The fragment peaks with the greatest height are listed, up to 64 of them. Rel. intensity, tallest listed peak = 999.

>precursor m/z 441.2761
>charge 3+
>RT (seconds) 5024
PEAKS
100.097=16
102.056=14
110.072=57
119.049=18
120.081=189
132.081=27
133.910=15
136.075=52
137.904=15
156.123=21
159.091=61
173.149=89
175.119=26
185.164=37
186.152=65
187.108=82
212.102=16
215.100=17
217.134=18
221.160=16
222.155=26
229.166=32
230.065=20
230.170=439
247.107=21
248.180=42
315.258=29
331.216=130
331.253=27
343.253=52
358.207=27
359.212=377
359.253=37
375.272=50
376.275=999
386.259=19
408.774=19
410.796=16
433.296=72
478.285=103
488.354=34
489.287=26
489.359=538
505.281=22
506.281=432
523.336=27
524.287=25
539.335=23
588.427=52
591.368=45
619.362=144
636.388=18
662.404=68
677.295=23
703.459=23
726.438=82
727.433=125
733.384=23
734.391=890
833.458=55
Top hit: (+229.16)-EFLDVIK(+229.16)
Reliability: confident, 99%
Mass error: +0.4 ppm | Intensity explained: 75% | Backbone bonds with an ion: 6 of 6 | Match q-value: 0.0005 | Precursor neutral mass: 1320.806 Da
Marked peaks:
* 102.056 = immonium E
* 120.081 = immonium F
* 187.108 = internal-DV-CO
* 215.100 = internal-DV
* 230.170 = whole tag
* 331.216 = a1
* 359.212 = b1
* 376.275 = y1
* 408.774 = y5^2+
* 478.285 = a2
* 489.359 = y2
* 506.281 = b2
* 588.427 = y3
* 591.368 = a3
* 619.362 = b3
* 703.459 = y4
* 734.391 = b4
* 833.458 = b5

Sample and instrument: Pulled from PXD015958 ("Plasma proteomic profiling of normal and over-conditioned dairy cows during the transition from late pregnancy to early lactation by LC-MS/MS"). The sample was taken from Bos taurus. The peptides come from proteins digested with trypsin. The instrument in this experiment was Q Exactive Plus.